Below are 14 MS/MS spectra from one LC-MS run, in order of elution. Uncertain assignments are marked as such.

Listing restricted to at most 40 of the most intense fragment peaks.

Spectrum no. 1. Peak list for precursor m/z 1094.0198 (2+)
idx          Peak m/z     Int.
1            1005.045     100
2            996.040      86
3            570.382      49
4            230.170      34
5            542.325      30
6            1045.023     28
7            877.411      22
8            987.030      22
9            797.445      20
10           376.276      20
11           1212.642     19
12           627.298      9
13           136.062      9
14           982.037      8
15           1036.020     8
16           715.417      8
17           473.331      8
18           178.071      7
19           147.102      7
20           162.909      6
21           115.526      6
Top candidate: (+229.16)-SRS(+79.97)PGT(+79.97)PAGEGSGSPPK(+229.16) (weak); (+229.16)-SRS(+79.97)PGTPAGEGSGS(+79.97)PPK(+229.16) (very weak); (+229.16)-S(+79.97)RSPGT(+79.97)PAGEGSGSPPK(+229.16) (very weak)
Positional isomers that this scan does not fully resolve.
Annotated peaks (best match):
| m/z | ion |
|---|---|
| 230.170 | intact tag |
| 376.276 | y1 |
| 473.331 | y2 |
| 542.325 | b3-H3PO4 |
| 570.382 | y3 |
| 877.411 | b6-H3PO4 |
| 1045.023 | p-H3PO4²⁺ |
| 1212.642 | y11 |

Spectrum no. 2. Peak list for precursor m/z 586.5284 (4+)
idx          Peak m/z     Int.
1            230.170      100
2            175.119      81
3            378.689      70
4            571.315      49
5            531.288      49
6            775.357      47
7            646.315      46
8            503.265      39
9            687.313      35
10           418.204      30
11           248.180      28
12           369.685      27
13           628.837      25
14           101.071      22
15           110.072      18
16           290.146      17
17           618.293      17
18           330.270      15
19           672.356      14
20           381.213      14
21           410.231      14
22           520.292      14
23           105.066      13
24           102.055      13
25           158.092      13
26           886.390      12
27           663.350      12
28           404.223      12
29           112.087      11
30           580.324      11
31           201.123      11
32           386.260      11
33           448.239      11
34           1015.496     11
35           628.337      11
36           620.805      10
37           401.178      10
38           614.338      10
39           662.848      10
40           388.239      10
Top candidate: (+229.16)-GTDDS(+79.97)PK(+229.16)NSQEDLQDR (strong)
Elemental formula: C86[13C]8H154N25[15N]2O40P
Annotated peaks:
| m/z | ion |
|---|---|
| 101.071 | imm(Q) |
| 102.055 | imm(E) |
| 112.087 | imm(R-NH3) |
| 158.092 | y1-NH3 |
| 175.119 | y1 |
| 230.170 | intact tag |
| 290.146 | y2 |
| 388.239 | b2 |
| 401.178 | y3-NH3 |
| 418.204 | y3 |
| 503.265 | b3 |
| 531.288 | y4 |
| 571.315 | b7-H3PO4²⁺ |
| 618.293 | b4 |
| 628.337 | b8-H3PO4²⁺ |
| 646.315 | y5 |
| 687.313 | b5-H3PO4 |
| 775.357 | y6 |
| 886.390 | y7-NH3 |

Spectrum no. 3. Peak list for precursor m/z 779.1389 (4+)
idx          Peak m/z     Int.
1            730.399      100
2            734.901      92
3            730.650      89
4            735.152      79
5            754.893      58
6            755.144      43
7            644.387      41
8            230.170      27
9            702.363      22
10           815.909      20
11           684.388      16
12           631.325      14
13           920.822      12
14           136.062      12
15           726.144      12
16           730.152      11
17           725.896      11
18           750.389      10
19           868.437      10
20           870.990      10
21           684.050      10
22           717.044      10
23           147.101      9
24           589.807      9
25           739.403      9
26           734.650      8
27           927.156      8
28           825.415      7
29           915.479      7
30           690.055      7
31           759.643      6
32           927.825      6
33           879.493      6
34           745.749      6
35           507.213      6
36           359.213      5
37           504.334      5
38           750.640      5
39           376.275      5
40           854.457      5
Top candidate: (+229.16)-ENSAAPS(+79.97)PGRPQSAS(+79.97)PAK(+229.16)EEQK(+229.16) (moderate); (+229.16)-ENSAAPS(+79.97)PGRPQS(+79.97)ASPAK(+229.16)EEQK(+229.16) (very weak)
Positional isomers that this scan does not fully resolve.
Organism: Mus musculus
Annotated peaks (best match):
| m/z | ion |
|---|---|
| 230.170 | intact tag |
| 359.213 | b1 |
| 376.275 | y1 |
| 504.334 | y2 |
| 589.807 | b10-H3PO4²⁺ |
| 631.325 | b4 |
| 644.387 | y7²⁺ |
| 702.363 | b5 |
| 754.893 | y9-NH3²⁺ |
| 868.437 | b7-H3PO4 |

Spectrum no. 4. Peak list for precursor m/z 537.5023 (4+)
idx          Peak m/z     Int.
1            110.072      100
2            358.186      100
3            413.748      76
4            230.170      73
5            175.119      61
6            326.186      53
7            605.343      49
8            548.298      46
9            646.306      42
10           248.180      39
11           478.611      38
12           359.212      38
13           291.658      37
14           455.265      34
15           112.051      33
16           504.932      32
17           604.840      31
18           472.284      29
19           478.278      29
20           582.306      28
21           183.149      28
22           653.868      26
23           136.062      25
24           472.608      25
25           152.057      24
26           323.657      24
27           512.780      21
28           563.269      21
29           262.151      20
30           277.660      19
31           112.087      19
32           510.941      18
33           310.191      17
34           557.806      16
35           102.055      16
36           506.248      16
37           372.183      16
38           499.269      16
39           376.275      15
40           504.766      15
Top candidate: (+229.16)-EM(+15.99)GT(+79.97)PLADT(+79.97)PTRPVTR (very strong)
Elemental formula: C81[13C]4H146N23[15N]O34P2S; Organism: Mus musculus
Annotated peaks:
| m/z | ion |
|---|---|
| 102.055 | imm(E) |
| 112.087 | imm(R-NH3) |
| 175.119 | y1 |
| 230.170 | intact tag |
| 359.212 | b1 |
| 413.748 | y7²⁺ |
| 455.265 | y4-NH3 |
| 472.284 | y4 |
| 499.269 | b3-CH4SO |
| 506.248 | b2 |
| 512.780 | y9-H3PO4²⁺ |
| 548.298 | y10-H3PO4²⁺ |
| 563.269 | b3 |
| 604.840 | y11-H3PO4²⁺ |
| 646.306 | b4-H3PO4 |

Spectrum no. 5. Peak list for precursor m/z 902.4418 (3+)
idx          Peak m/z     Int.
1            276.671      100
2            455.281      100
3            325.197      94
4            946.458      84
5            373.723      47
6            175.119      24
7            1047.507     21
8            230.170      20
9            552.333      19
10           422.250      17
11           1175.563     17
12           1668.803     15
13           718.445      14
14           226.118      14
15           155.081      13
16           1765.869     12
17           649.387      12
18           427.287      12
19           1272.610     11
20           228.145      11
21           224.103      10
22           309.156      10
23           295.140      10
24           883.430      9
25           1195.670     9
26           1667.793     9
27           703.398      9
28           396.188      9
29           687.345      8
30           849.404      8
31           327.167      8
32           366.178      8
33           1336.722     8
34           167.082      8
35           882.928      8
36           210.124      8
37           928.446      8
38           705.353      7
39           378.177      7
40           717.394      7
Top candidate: (+229.16)-PQPPPPPPSAAS(+79.97)PGATPGSATASAER (strong)
Elemental formula: C111[13C]4H183N31[15N]O41P
Annotated peaks:
| m/z | ion |
|---|---|
| 155.081 | int PG |
| 175.119 | y1 |
| 226.118 | int QP |
| 230.170 | intact tag |
| 327.167 | int PSAA |
| 427.287 | a2 |
| 455.281 | b2 |
| 552.333 | b3 |
| 649.387 | b4 |
| 687.345 | y7-H2O |
| 705.353 | y7 |
| 849.404 | y9 |
| 882.928 | y20-H3PO4²⁺ |
| 883.430 | y20-H3PO4²⁺ M+1 |
| 928.446 | y10-H2O |
| 946.458 | y10 |
| 1047.507 | y11 |
| 1175.563 | y13 |
| 1195.670 | b10 |
| 1272.610 | y14 |
| 1667.793 | y19-H3PO4 |
| 1668.803 | y19-H3PO4 M+1 |

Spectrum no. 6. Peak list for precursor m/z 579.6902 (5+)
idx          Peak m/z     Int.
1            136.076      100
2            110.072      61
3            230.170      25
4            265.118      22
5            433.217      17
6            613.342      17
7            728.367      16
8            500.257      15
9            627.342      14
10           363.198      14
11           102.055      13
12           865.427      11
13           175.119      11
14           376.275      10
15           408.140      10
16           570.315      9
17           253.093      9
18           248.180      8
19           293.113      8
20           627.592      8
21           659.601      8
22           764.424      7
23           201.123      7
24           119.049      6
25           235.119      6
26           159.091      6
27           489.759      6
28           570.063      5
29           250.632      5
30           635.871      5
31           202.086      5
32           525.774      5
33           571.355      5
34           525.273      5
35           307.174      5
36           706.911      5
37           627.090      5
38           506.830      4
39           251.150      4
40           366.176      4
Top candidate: (+229.16)-APHWTSASLTEAAAHPHS(+79.97)PEMK(+229.16) (very weak); (+229.16)-APHWTS(+79.97)ASLTEAAAHPHSPEMK(+229.16) (very weak); (+229.16)-APHWTSAS(+79.97)LTEAAAHPHSPEMK(+229.16) (very weak); (+229.16)-APHWT(+79.97)SASLTEAAAHPHSPEMK(+229.16) (very weak)
Positional isomers that this scan does not fully resolve.
Annotated peaks (best match):
| m/z | ion |
|---|---|
| 102.055 | imm(E) |
| 110.072 | imm(H) |
| 159.091 | imm(W) |
| 230.170 | intact tag |
| 376.275 | y1 |
| 525.273 | b8-H2O²⁺ |
| 525.774 | b8-H2O²⁺ M+1 |

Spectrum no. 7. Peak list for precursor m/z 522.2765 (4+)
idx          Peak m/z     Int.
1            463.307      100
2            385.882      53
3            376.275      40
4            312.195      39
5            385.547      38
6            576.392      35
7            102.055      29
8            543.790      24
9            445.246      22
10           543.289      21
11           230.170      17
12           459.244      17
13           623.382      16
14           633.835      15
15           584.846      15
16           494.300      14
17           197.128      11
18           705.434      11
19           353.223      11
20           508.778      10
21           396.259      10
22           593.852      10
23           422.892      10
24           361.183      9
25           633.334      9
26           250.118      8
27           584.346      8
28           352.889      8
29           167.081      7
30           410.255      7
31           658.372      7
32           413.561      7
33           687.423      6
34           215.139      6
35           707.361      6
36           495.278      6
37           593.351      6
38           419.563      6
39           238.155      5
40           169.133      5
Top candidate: (+229.16)-RAPS(+79.97)PVVS(+79.97)PTELSK(+229.16) (very strong)
Elemental formula: C80[13C]8H152N20[15N]2O31P2; Organism: Mus musculus
Annotated peaks:
| m/z | ion |
|---|---|
| 102.055 | imm(E) |
| 169.133 | int PV-CO |
| 197.128 | int PV |
| 230.170 | intact tag |
| 312.195 | b4-H3PO4²⁺ |
| 353.223 | y4²⁺ |
| 361.183 | b4²⁺ |
| 376.275 | y1 |
| 410.255 | b6-H3PO4²⁺ |
| 459.244 | b6²⁺ |
| 463.307 | y2 |
| 508.778 | b7²⁺ |
| 543.289 | b8-H3PO4²⁺ |
| 543.790 | b8-H3PO4²⁺ M+1 |
| 576.392 | y3 |
| 623.382 | b4-H3PO4 |
| 687.423 | y4-H2O |
| 705.434 | y4 |

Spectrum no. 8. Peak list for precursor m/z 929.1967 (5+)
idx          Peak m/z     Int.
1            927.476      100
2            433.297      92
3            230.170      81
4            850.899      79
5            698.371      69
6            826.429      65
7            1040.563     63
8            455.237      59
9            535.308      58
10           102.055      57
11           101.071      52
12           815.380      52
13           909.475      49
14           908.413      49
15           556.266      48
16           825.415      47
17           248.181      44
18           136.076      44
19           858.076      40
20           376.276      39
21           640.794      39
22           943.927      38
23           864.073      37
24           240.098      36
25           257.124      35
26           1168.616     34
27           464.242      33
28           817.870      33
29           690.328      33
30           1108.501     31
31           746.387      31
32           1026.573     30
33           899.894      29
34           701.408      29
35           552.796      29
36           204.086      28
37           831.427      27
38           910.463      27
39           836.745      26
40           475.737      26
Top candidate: (+229.16)-FTGYQTIQQQSSSETEGEGGNTADAS(+79.97)S(+79.97)EEEGDRVEDGK(+229.16) (very weak); (+229.16)-FTGYQTIQQQS(+79.97)SSETEGEGGNTADAS(+79.97)SEEEGDRVEDGK(+229.16) (very weak); (+229.16)-FTGYQTIQQQS(+79.97)SSETEGEGGNTADASS(+79.97)EEEGDRVEDGK(+229.16) (very weak); (+229.16)-FTGYQTIQQQSS(+79.97)SETEGEGGNTADAS(+79.97)SEEEGDRVEDGK(+229.16) (very weak)
Positional isomers that this scan does not fully resolve.
Annotated peaks (best match):
| m/z | ion |
|---|---|
| 101.071 | imm(Q) |
| 102.055 | imm(E) |
| 136.076 | imm(Y) |
| 230.170 | intact tag |
| 376.276 | y1 |
| 433.297 | y2 |
| 535.308 | b3 |
| 552.796 | y8²⁺ |
| 698.371 | b4 |
| 826.429 | b5 |
| 899.894 | y14-H3PO4²⁺ |
| 909.475 | b6-H2O |
| 927.476 | b6 |
| 1040.563 | b7 |
| 1168.616 | b8 |

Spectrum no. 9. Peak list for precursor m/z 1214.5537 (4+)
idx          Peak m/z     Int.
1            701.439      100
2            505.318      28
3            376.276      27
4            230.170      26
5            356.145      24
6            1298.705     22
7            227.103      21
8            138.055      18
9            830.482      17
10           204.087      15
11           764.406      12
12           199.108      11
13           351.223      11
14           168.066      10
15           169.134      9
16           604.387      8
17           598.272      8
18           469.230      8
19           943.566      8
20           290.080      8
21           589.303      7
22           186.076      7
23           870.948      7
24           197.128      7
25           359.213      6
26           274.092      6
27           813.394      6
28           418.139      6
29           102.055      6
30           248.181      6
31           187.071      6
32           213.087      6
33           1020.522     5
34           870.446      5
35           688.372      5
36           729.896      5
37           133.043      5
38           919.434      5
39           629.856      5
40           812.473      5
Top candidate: (+229.16)-ETEVS(+79.97)K(+229.16)GSAES(+79.97)PDEGITTTEGEGEC(+57.02)EQTPEELEPVEK(+229.16) (weak); (+229.16)-ETEVSK(+229.16)GS(+79.97)AES(+79.97)PDEGITTTEGEGEC(+57.02)EQTPEELEPVEK(+229.16) (weak)
Positional isomers that this scan does not fully resolve.
Organism: Mus musculus
Annotated peaks (best match):
| m/z | ion |
|---|---|
| 102.055 | imm(E) |
| 133.043 | imm(C(cam)) |
| 169.134 | int PV-CO |
| 187.071 | int EG |
| 197.128 | int PV |
| 199.108 | int TP |
| 213.087 | int PD |
| 227.103 | int PE |
| 230.170 | intact tag |
| 290.080 | int EC(+57.02) |
| 351.223 | y4²⁺ |
| 356.145 | int PEE |
| 359.213 | b1 |
| 376.276 | y1 |
| 418.139 | int C(+57.02)EQ |
| 469.230 | int PEEL |
| 505.318 | y2 |
| 589.303 | b3 |
| 598.272 | int PEELE |
| 604.387 | y3 |
| 629.856 | b8-H3PO4²⁺ |
| 688.372 | b4 |
| 701.439 | y4 |
| 729.896 | b10-H3PO4²⁺ |
| 764.406 | y11²⁺ |
| 812.473 | y5-H2O |
| 813.394 | b11-H3PO4²⁺ |
| 830.482 | y5 |
| 919.434 | b13-H3PO4²⁺ |
| 943.566 | y6 |
| 1298.705 | y9 |

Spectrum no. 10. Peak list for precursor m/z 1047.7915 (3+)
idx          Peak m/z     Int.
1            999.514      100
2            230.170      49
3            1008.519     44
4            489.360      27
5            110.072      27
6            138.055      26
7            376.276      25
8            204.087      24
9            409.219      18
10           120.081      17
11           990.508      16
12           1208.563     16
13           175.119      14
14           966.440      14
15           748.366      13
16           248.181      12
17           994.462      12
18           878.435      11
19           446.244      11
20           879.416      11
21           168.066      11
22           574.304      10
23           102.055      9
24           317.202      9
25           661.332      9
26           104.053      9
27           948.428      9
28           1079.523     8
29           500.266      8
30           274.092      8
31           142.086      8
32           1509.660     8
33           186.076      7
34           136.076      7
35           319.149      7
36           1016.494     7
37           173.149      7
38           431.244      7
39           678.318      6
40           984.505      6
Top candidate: (+229.16)-SEQSSMSIEFGQESPEHS(+79.97)LAM(+15.99)DFSR (weak); (+229.16)-SEQSSMSIEFGQES(+79.97)PEHSLAM(+15.99)DFSR (weak)
Positional isomers that this scan does not fully resolve.
Organism: Mus musculus
Annotated peaks (best match):
| m/z | ion |
|---|---|
| 102.055 | imm(E) |
| 104.053 | imm(M) |
| 110.072 | imm(H) |
| 120.081 | imm(F) |
| 175.119 | y1 |
| 230.170 | intact tag |
| 317.202 | b1 |
| 409.219 | y3 |
| 446.244 | b2 |
| 574.304 | b3 |
| 661.332 | b4 |
| 678.318 | y6-CH4SO |
| 748.366 | b5 |
| 948.428 | b7-H2O |
| 966.440 | b7 |
| 1079.523 | b8 |
| 1208.563 | b9 |

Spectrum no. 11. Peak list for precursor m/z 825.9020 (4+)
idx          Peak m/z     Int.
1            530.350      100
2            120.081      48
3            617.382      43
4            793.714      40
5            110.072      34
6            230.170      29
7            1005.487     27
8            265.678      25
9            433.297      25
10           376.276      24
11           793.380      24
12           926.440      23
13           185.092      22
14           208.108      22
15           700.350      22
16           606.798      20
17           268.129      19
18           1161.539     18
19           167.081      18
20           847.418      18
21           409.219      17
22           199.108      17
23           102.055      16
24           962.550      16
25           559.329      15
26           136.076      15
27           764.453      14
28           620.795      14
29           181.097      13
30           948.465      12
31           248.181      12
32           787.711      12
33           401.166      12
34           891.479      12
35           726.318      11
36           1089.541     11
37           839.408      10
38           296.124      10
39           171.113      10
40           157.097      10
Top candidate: (+229.16)-GYSYFTGSS(+79.97)PPLSPSTPSESPTFSPGK(+229.16) (weak); (+229.16)-GYSYFTGS(+79.97)SPPLSPSTPSESPTFSPGK(+229.16) (very weak); (+229.16)-GYSYFTGSSPPLS(+79.97)PSTPSESPTFSPGK(+229.16) (very weak); (+229.16)-GYSYFTGSSPPLSPSTPSES(+79.97)PTFSPGK(+229.16) (very weak)
Positional isomers that this scan does not fully resolve.
Annotated peaks (best match):
| m/z | ion |
|---|---|
| 102.055 | imm(E) |
| 120.081 | imm(F) |
| 136.076 | imm(Y) |
| 157.097 | int SP-CO |
| 167.081 | int SP-H2O |
| 171.113 | int TP-CO |
| 181.097 | int TP-H2O |
| 185.092 | int SP |
| 199.108 | int TP |
| 230.170 | intact tag |
| 265.678 | y3²⁺ |
| 376.276 | y1 |
| 401.166 | int PSES |
| 433.297 | y2 |
| 530.350 | y3 |
| 617.382 | y4 |
| 700.350 | b4 |
| 764.453 | y5 |
| 847.418 | b5 |
| 948.465 | b6 |
| 962.550 | y7 |
| 1005.487 | b7 |
| 1161.539 | b9-H3PO4 |

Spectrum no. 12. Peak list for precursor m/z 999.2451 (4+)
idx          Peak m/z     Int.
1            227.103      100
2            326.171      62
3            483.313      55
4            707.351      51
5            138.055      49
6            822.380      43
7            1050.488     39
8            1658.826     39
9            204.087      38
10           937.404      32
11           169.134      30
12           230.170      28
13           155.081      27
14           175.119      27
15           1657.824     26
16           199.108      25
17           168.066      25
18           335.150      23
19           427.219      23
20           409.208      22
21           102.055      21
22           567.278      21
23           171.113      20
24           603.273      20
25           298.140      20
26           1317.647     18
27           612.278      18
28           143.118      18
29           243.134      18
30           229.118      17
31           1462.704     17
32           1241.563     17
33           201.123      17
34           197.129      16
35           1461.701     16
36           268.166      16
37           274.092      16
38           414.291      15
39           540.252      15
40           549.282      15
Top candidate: (+229.16)-LAS(+79.97)PSGSTSSGLEVVAPEVTSAPVSGPGILDDSATIC(+57.02)R (strong)
Elemental formula: C163[13C]4H279N43[15N]O64PS; Organism: Mus musculus
Annotated peaks:
| m/z | ion |
|---|---|
| 102.055 | imm(E) |
| 175.119 | y1 |
| 230.170 | intact tag |
| 268.166 | int VAP |
| 298.140 | int APE |
| 326.171 | int PEV |
| 335.150 | y2 |
| 414.291 | b2 |
| 427.219 | int PEVT |
| 483.313 | b3-H3PO4 |
| 549.282 | y4 |
| 707.351 | y6 |
| 937.404 | y8 |
| 1050.488 | y9 |
| 1241.563 | b11 |
| 1317.647 | y12 |
| 1461.701 | y14 |
| 1462.704 | y14 M+1 |
| 1657.824 | y16 |
| 1658.826 | y34²⁺ |

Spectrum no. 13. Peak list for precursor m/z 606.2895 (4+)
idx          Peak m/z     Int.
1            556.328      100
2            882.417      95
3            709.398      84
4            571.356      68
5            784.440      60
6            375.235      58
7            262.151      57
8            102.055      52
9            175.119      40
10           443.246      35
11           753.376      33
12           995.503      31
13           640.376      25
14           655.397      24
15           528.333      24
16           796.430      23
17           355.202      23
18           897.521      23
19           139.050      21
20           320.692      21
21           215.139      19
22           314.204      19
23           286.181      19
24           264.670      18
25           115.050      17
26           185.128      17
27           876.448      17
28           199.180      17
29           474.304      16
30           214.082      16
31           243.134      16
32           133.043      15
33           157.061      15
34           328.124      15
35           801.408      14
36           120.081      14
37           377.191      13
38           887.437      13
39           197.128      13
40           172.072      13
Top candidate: (+229.16)-SGS(+79.97)IVELLAGGGSSC(+57.02)S(+79.97)PVLSR (moderate); (+229.16)-S(+79.97)GSIVELLAGGGSSC(+57.02)S(+79.97)PVLSR (very weak)
Positional isomers that this scan does not fully resolve.
Organism: Mus musculus
Annotated peaks (best match):
| m/z | ion |
|---|---|
| 102.055 | imm(E) |
| 115.050 | int GG |
| 133.043 | imm(C(cam)) |
| 172.072 | int GGG |
| 175.119 | y1 |
| 185.128 | int LA |
| 197.128 | int PV |
| 215.139 | int EL-CO |
| 243.134 | int EL |
| 262.151 | y2 |
| 286.181 | y5²⁺ |
| 320.692 | y6-H3PO4²⁺ |
| 375.235 | y3 |
| 443.246 | b3-H3PO4 |
| 474.304 | y4 |
| 556.328 | b4-H3PO4 |
| 571.356 | y5 |
| 640.376 | y6-H3PO4 |
| 655.397 | b5-H3PO4 |
| 753.376 | b5 |
| 784.440 | b6-H3PO4 |
| 882.417 | b6 |
| 887.437 | y8-H3PO4 |
| 897.521 | b7-H3PO4 |
| 995.503 | b7 |

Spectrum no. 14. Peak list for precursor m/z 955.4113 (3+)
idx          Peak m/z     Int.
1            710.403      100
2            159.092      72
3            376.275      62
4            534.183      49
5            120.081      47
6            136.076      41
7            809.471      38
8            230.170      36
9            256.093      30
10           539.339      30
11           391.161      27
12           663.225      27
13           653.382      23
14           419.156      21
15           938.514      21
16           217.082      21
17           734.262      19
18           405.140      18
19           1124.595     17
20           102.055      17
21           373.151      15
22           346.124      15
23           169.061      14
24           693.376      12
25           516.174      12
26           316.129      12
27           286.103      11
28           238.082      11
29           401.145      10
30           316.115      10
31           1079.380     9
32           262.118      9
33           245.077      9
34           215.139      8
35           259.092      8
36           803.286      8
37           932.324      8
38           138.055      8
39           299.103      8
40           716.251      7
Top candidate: (+42.01)-S(+79.97)GSYDEASEEITDSFWEVGNYK(+229.16) (weak); (+42.01)-SGS(+79.97)YDEASEEITDSFWEVGNYK(+229.16) (weak)
Positional isomers that this scan does not fully resolve.
Organism: Mus musculus
Annotated peaks (best match):
| m/z | ion |
|---|---|
| 102.055 | imm(E) |
| 120.081 | imm(F) |
| 136.076 | imm(Y) |
| 159.092 | imm(W) |
| 169.061 | b2-H3PO4 |
| 215.139 | int IT |
| 217.082 | int SE |
| 230.170 | intact tag |
| 245.077 | int DE |
| 256.093 | b3-H3PO4 |
| 259.092 | int EE |
| 316.115 | int DEA |
| 316.129 | int WE |
| 346.124 | int SEE |
| 376.275 | y1 |
| 419.156 | b4-H3PO4 |
| 534.183 | b5-H3PO4 |
| 539.339 | y2 |
| 653.382 | y3 |
| 663.225 | b6-H3PO4 |
| 693.376 | y4-NH3 |
| 710.403 | y4 |
| 734.262 | b7-H3PO4 |
| 809.471 | y5 |
| 938.514 | y6 |
| 1079.380 | b10-H3PO4 |
| 1124.595 | y7 |

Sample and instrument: Sample from Mus musculus. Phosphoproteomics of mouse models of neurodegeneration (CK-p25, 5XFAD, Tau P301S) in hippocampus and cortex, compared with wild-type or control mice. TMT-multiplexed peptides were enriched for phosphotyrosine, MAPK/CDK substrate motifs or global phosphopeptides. Conditions of this sample: method: TMT labelled, phosphopeptide enrichment, LC-MS/MS. For digestion, trypsin was used. The technique used to fragment the peptides was HCD.